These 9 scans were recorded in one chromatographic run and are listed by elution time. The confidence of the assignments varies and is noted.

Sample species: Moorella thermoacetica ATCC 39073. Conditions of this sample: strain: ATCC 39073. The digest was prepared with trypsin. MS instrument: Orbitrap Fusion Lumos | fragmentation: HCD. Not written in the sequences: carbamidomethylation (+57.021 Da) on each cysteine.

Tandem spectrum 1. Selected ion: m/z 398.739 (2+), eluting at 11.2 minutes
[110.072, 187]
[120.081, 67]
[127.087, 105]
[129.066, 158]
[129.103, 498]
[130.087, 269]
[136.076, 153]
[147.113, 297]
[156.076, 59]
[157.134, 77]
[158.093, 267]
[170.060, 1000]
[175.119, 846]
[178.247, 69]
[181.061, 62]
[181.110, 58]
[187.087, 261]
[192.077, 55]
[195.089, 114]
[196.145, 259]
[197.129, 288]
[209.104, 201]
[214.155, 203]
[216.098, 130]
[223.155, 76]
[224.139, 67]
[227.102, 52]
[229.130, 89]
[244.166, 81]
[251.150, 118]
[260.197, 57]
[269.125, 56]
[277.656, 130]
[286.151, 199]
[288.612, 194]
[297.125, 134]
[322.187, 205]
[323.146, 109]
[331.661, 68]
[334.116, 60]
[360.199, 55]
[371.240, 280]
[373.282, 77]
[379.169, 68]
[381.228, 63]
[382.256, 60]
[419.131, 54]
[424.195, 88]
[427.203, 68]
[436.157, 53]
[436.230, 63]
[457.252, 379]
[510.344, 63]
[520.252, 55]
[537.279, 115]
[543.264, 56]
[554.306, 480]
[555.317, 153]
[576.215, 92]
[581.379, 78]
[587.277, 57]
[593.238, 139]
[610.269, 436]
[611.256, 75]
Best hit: TNAHLLK (confidence 90%)
PTMs: none
Matched intensity: 19%
Cleavages seen: 5 of 6
Order not fixed by the main ion series: T1-N2
Ions assigned: 110.072: H immonium; 129.103: y1-18; 130.087: y1-17; 147.113: y1; 216.098: b2; 260.197: y2; 269.125: b3-18; 373.282: y3; 424.195: b4; 510.344: y4; 520.252: b5-17; 537.279: b5; 581.379: y5

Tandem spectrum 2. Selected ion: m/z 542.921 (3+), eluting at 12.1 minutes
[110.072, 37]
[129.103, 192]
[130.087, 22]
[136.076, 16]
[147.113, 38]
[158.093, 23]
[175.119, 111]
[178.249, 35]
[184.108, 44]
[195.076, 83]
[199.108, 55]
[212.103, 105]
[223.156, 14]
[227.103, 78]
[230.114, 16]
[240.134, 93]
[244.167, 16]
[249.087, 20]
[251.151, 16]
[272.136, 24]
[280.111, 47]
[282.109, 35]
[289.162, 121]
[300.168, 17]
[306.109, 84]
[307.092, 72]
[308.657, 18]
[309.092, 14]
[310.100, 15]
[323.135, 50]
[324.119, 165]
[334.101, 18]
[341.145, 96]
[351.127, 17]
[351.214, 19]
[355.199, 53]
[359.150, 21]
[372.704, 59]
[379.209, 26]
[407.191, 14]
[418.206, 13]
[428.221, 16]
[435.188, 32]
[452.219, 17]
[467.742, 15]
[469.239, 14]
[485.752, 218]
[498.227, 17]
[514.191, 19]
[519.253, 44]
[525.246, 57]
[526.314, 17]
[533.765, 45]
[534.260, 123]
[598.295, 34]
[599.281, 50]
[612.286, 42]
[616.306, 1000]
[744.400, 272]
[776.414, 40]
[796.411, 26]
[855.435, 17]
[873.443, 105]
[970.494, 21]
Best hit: M(ox)HLQGTM(ox)AINEHGR (confidence 60%); alternatively none of these (confidence 40%)
Ions assigned: 110.072: H immonium; 158.093: y1-17; 175.119: y1; 612.286: y5; 796.411: y7

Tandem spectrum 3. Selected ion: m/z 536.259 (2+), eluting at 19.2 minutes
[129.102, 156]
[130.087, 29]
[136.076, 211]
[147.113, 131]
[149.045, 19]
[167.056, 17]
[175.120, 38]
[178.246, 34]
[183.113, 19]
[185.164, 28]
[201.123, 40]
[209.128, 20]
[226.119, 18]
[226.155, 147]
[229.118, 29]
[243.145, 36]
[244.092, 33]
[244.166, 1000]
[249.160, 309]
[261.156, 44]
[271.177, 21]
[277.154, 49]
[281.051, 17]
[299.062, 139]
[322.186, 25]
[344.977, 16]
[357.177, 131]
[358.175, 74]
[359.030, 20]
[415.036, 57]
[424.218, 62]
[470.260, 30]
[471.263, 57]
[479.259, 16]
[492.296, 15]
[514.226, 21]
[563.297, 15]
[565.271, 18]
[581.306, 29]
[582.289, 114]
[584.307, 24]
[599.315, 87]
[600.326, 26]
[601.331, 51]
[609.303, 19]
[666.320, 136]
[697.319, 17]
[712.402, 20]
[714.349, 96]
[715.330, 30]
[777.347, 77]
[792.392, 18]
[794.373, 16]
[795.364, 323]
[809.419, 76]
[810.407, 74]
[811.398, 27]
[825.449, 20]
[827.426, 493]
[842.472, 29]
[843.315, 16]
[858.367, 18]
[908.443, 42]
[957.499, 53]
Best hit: YIEGGQYGGK (confidence 99%)
PTMs: none
Matched intensity: 35%
Cleavages seen: 7 of 9
Protein: Putative K(+)-stimulated pyrophosphate-energized sodium pump 1 (hppA1, Q2RIS7)
Order not fixed by the main ion series: G5-Q6
Ions assigned: 129.102: y1-18; 130.087: y1-17; 136.076: Y immonium; 147.113: y1; 243.145: y3-18; 244.092: int(EGG); 249.160: a2; 261.156: y3; 277.154: b2; 357.177: int(IEGG); 424.218: y4; 609.303: y6; 666.320: y7; 777.347: y8-18; 795.364: y8; 908.443: y9

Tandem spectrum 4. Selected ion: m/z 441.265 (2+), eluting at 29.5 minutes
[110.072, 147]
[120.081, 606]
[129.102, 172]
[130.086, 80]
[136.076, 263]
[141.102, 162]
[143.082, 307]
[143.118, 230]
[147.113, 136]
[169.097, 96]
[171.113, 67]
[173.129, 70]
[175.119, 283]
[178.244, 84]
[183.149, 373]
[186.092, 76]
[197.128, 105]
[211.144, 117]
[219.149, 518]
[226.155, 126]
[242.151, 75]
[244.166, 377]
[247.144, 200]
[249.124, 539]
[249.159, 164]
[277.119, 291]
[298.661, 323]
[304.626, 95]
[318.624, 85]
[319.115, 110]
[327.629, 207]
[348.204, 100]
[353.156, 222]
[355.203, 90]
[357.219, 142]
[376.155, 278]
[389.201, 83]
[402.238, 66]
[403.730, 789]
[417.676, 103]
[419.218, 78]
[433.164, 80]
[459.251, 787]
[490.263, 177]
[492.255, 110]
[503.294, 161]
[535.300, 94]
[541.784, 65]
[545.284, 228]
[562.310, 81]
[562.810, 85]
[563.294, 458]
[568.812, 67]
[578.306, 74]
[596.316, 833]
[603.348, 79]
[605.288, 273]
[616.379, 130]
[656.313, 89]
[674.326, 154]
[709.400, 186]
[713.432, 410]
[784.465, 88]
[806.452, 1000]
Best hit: PAPLQSLR (confidence 90%)
PTMs: none
Matched intensity: 12%
Cleavages seen: 5 of 7
Order not fixed by the main ion series: Q5-L7
Ions assigned: 141.102: a2; 169.097: b2; 175.119: y1; 357.219: y6(2+); 490.263: b5-17; 503.294: y4; 616.379: y5; 713.432: y6; 784.465: y7
Apparently also in the isolation window: AAVFEPIHGSAPK (3+, m/z 441.91): 143.082: b2; 147.113: y1; 242.151: b3; 244.166: y2; 402.238: y4; 596.316: y6; 709.400: y7; 806.452: y8

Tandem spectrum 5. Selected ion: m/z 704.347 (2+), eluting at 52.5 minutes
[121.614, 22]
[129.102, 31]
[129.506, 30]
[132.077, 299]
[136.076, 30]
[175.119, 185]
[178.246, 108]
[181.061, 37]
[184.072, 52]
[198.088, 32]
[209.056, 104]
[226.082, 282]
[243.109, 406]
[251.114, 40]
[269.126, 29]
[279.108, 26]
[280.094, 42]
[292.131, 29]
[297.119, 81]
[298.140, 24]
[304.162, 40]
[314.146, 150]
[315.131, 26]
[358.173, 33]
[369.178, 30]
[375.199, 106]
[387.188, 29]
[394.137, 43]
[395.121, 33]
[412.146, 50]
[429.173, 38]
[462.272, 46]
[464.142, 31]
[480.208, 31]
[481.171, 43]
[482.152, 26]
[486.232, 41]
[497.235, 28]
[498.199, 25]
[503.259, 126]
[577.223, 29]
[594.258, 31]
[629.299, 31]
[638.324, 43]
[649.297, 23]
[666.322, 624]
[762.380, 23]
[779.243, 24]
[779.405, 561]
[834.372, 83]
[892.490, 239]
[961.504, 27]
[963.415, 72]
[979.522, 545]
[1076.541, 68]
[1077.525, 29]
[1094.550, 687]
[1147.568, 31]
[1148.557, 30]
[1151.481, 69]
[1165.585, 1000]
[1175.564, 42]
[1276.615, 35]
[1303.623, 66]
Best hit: NQADSLIYQAER (confidence 99%)
PTMs: none
Matched intensity: 78%
Cleavages seen: 10 of 11
Order not fixed by the main ion series: N1-Q2
Ions assigned: 136.076: Y immonium; 175.119: y1; 226.082: b2-17; 243.109: b2; 292.131: int(YQ); 297.119: b3-17; 304.162: y2; 314.146: b3; 315.131: int(QAD); 358.173: y3-17; 375.199: y3; 387.188: int(ADSL); 412.146: b4-17; 429.173: b4; 486.232: y4-17; 498.199: b5-18; 503.259: y4; 638.324: y11-18(2+); 649.297: y5-17; 666.322: y5; 762.380: y6-17; 779.405: y6; 892.490: y7; 961.504: y8-18; 979.522: y8; 1076.541: y9-18; 1077.525: y9-17; 1094.550: y9; 1147.568: y10-18; 1148.557: y10-17; 1165.585: y10; 1276.615: y11-17

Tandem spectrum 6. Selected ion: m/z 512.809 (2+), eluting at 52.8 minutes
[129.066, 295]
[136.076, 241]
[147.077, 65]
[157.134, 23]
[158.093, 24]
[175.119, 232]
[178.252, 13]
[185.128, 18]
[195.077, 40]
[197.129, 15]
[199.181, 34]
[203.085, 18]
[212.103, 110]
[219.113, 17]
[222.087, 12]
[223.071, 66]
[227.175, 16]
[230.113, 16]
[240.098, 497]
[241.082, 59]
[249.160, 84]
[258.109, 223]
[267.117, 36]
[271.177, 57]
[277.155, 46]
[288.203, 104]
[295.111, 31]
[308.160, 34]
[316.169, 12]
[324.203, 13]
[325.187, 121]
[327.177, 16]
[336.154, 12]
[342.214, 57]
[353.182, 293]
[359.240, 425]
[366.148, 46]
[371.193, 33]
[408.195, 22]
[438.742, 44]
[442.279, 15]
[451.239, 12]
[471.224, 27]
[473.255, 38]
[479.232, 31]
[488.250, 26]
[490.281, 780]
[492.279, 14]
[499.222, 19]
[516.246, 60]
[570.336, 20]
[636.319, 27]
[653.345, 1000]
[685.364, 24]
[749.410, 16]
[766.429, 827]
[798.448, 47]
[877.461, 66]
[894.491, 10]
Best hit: LLLDQPGIR (confidence 90%)
PTMs: none
Matched intensity: 9%
Cleavages seen: 6 of 8
Order not fixed by the main ion series: P6-G7
Ions assigned: 158.093: y1-17; 175.119: y1; 199.181: a2; 227.175: b2; 271.177: y2-17; 277.155: y5-17(2+); 288.203: y2; 442.279: y4; 570.336: y5; 685.364: y6; 798.448: y7
Apparently also in the isolation window: EQLYMAIR (2+, m/z 512.27): 258.109: b2; 359.240: y3; 371.193: b3; 490.281: y4; 653.345: y5; 766.429: y6; 894.491: y7

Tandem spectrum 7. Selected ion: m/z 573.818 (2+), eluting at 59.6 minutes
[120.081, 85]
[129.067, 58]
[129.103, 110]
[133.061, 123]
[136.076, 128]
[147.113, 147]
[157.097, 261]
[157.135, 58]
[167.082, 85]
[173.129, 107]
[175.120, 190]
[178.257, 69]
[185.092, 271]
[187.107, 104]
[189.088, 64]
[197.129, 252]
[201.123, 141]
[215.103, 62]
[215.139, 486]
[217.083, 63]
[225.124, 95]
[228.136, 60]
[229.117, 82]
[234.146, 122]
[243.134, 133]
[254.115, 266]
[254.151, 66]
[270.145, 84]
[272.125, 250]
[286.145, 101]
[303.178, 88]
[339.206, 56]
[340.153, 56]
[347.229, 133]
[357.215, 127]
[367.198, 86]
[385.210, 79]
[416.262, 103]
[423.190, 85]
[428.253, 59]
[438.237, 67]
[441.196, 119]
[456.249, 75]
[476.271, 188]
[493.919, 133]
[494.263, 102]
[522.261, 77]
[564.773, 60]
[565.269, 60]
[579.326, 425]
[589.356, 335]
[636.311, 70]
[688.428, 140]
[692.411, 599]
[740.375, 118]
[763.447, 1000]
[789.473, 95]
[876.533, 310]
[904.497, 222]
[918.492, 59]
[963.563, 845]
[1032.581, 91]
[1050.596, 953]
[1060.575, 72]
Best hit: EIDTVIELSK (confidence 99%)
PTMs: none
Matched intensity: 21%
Cleavages seen: 8 of 9
Order not fixed by the main ion series: E1-I2
Ions assigned: 129.103: y1-18; 147.113: y1; 215.139: a2; 225.124: b2-18; 234.146: y2; 243.134: b2; 340.153: b3-18; 347.229: y3; 441.196: b4-18; 476.271: y4; 589.356: y5; 688.428: y6; 789.473: y7; 904.497: y8

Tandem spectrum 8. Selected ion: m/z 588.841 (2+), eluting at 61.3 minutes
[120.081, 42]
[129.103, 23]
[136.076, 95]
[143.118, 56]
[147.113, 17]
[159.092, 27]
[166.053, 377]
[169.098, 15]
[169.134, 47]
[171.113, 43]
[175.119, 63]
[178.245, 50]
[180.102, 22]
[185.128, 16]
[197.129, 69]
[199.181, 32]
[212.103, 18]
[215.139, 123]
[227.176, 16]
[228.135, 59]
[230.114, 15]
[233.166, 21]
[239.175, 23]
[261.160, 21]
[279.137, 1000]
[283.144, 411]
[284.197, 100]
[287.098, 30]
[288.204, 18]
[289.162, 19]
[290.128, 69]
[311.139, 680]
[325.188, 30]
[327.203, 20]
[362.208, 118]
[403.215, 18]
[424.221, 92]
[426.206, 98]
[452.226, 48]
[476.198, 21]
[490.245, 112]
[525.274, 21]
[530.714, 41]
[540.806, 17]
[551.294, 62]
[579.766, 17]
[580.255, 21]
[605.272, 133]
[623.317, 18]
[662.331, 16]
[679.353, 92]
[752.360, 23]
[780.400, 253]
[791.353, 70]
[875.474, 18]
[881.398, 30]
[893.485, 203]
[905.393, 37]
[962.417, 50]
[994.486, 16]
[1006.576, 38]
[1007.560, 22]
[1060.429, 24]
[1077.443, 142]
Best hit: GLILTQVYNR (confidence 99%)
PTMs: none
Matched intensity: 20%
Cleavages seen: 8 of 9
Order not fixed by the main ion series: G1-L2
Ions assigned: 136.076: Y immonium; 143.118: a2; 171.113: b2; 175.119: y1; 284.197: b3; 289.162: y2; 452.226: y3; 551.294: y4; 662.331: y5-17; 679.353: y5; 780.400: y6; 875.474: y7-18; 893.485: y7; 1006.576: y8
Apparently also in the isolation window: LALEEGYDLR (2+, m/z 589.81): 185.128: b2; 288.204: y2; 623.317: y5; 752.360: y6; 881.398: y7; 994.486: y8

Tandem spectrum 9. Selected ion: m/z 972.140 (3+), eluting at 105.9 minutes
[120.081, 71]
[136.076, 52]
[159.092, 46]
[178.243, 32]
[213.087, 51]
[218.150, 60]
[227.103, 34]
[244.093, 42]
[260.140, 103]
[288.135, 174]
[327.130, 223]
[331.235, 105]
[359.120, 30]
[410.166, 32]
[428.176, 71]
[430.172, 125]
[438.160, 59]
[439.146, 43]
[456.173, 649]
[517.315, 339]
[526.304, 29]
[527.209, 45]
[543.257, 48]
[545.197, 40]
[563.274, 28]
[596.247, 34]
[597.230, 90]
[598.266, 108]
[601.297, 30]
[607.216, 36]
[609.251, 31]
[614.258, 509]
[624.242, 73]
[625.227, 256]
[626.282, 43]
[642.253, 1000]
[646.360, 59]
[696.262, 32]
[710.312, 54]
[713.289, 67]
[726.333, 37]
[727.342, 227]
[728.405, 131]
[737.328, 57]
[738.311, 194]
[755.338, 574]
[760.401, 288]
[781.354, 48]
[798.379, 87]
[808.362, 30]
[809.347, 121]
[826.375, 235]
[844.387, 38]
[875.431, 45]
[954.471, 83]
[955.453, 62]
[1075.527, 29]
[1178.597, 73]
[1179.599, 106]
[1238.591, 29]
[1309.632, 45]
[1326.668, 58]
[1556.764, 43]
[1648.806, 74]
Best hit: AGFETLVEAGYQPEIAYFECLHELK (confidence 60%); alternatively none of these (confidence 40%)
Ions assigned: 120.081: F immonium; 136.076: Y immonium; 526.304: y4; 601.297: b6-18; 1075.527: y8; 1238.591: y9; 1309.632: y10; 1648.806: y13